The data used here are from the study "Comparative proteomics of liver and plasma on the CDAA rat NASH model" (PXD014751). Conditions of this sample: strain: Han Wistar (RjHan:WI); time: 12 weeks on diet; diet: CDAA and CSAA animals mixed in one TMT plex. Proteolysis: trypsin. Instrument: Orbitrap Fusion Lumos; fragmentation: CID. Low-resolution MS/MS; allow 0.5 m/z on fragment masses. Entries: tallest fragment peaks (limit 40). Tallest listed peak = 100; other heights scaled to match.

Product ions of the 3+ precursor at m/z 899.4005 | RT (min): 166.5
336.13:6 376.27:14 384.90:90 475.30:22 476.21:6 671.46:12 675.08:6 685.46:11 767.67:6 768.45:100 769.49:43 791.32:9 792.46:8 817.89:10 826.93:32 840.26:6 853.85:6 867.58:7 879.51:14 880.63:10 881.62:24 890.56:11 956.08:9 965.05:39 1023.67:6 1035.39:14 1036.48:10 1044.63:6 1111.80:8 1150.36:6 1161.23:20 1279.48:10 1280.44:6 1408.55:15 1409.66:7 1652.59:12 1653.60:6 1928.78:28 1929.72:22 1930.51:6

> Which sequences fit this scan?
(+229.16)-DDSDEDEDEEDEFEPPVVK(+229.16) (confidence 0.99)

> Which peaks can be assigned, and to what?
y4(2+) at 336.13, y1 at 376.27, y5(2+) at 384.90, y2 at 475.30, y2 iso1 at 476.21, y4 at 671.46, y5 at 768.45, y5 iso1 at 769.49, b5 at 791.32, b12-H2O(2+) at 817.89, b12(2+) at 826.93, y6-H2O at 879.51, b14-H2O(2+) at 956.08, b14(2+) at 965.05, b7 at 1035.39, b7 iso1 at 1036.48, y7 at 1044.63, b17(2+) at 1111.80, b8 at 1150.36, b18(2+) at 1161.23, b9 at 1279.48, b9 iso1 at 1280.44, b10 at 1408.55, b10 iso1 at 1409.66, b12 at 1652.59, b12 iso1 at 1653.60, b14 at 1928.78, b14 iso1 at 1929.72

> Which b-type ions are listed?
b5, b7, b8, b9, b10, b12, b14, b17 and b18.

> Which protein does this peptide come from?
Nucleolin (Ncl, P13383), residues 155 to 173.

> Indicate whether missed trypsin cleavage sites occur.
Missed cleavages: none.

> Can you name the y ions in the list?
y1, y2, y4, y5 and y7.